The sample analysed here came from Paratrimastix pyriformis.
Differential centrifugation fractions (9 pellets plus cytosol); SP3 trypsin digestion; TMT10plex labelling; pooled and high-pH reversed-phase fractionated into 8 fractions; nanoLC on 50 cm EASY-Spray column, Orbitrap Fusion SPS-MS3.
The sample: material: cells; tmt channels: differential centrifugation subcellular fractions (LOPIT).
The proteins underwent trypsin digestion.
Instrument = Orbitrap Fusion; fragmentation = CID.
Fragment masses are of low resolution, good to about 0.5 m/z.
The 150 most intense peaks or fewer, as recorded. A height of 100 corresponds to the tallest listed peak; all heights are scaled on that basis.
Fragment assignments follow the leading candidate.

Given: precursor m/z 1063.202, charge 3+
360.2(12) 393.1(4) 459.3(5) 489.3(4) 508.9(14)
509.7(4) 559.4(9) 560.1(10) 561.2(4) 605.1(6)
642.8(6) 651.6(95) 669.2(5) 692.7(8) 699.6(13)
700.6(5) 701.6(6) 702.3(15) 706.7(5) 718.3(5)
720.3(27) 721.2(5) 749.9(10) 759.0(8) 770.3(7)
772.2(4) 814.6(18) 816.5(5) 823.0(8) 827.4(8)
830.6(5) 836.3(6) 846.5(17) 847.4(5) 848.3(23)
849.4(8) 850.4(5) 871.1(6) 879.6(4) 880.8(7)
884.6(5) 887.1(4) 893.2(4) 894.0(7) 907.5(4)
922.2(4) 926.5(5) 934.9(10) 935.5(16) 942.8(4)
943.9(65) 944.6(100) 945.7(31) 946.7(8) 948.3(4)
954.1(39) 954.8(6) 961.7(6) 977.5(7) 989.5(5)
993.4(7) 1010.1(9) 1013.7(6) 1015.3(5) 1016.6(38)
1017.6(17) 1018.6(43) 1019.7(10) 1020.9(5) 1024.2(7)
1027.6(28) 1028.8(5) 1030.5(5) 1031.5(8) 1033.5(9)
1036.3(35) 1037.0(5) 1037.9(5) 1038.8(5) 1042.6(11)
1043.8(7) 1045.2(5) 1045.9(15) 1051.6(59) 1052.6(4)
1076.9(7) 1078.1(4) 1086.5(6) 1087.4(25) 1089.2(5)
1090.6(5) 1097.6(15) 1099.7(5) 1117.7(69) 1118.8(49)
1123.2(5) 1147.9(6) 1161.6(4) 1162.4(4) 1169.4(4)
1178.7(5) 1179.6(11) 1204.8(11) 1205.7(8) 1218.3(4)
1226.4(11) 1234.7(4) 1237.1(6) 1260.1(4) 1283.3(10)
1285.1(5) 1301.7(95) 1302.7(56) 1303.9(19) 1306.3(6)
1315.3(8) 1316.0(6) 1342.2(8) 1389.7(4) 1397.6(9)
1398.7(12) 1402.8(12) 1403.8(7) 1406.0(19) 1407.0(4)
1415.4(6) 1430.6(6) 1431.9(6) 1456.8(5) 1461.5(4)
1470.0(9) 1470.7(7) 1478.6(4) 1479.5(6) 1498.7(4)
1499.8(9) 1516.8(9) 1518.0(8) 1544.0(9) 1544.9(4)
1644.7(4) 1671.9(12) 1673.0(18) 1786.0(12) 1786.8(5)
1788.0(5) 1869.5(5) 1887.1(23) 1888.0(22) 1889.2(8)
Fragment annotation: 360.2 y3 +QGR, 459.3 y4 +V, 720.3 y6 +C[+57.0215]T, 848.3 y7 +Q, 961.7 y8 +L, 1018.6 y9 +G, 1204.8 y11 +GE, 1301.7 y12 +P, 651.6 y12 2+, 1402.8 y13 +T, 1516.8 y14 +N, 759.0 y14 2+, 1644.7 y15 +Q, 823.0 y15 2+, 879.6 y16 2+ +L, 1036.3 y19 2+ +PTD, 846.5 b6, 1016.6 b8 +VA, 508.9 b8 2+, 1117.7 b9 +T, 1544.0 b13, 1671.9 b14 +Q, 1786.0 b15 +N, 1887.1 b16 +T, 943.9 b16 2+, 1499.8 y14-NH3, 749.9 y14-H2O 2+, 1283.3 y25-H2O 2+, 1099.7 b9-H2O, 827.4 b14-H2O 2+, 1406.0 b25-H2O 2+, 1470.0 b26-H2O 2+, 702.3 y6-H2O or y13 2+, 721.2 y6 13C, 847.4 b6 13C, 849.4 y7 13C, 1017.6 b8 13C, 1019.7 y9 13C, 1118.8 b9 13C, 1205.7 y11 13C, 1302.7 y12 13C, 1403.8 y13 13C, 1518.0 y14 13C, 1544.9 b13 13C, 1786.8 b15 13C, 1888.0 b16 13C
Best hit: [+229.1629]-YPDLGAVATPTDLQNTPGEGLQC[+57.0215]TVQGR (confidence 0.99)
Modifications: a TMT 6/10/11-plex tag on the N-terminus and carbamidomethylation on C23
Monoisotopic mass: 3186.5818 Da
Matched intensity: 50%
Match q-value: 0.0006
Species: Paratrimastix pyriformis
Neutral mass: 3186.584 Da